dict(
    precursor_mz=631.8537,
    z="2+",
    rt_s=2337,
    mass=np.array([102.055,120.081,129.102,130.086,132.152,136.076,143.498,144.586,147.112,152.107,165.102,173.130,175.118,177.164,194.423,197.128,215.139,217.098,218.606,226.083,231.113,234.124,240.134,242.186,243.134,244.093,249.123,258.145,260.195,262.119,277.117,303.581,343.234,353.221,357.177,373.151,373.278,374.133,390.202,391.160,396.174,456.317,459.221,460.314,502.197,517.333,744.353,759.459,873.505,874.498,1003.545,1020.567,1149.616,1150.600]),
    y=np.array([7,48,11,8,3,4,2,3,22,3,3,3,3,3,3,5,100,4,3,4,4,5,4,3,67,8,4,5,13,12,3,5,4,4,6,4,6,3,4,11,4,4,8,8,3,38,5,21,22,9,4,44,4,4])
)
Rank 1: LEFNELGSLLK - 0.99
Modifications: none
Theoretical neutral mass: 1261.6918 Da
Explained intensity: 83%
Species: Anncaliia algerae
Order not shown by the fragments: E5-L6
Explained peaks: y1 at 147.11 | y2 at 260.20 | y3 at 373.28 | y4 at 460.31 | y5 at 517.33 | y7 at 759.46 | y8 at 873.51 | y9 at 1020.57 | y10 at 1149.62 | b2 at 243.13 | b3 at 390.20 | y1-18 at 129.10 | y1-17 at 130.09 | y2-18 at 242.19 | y9-17 at 1003.55 | a2 at 215.14 | int. NE-18 at 226.08 | int. FN-28 at 234.12 | int. LGS-18 at 240.13 | int. NE at 244.09 | int. EF-28 at 249.12 | int. LGS at 258.15 | int. FN at 262.12 | int. EF at 277.12 | int. NEL at 357.18 | int. EFN-18 at 373.15 | int. EFN at 391.16 | E immonium at 102.06 | F immonium at 120.08

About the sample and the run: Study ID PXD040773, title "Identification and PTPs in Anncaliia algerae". Sample species: Anncaliia algerae. The digesting enzyme was trypsin. How were the spectra acquired? On Q Exactive HF, using HCD.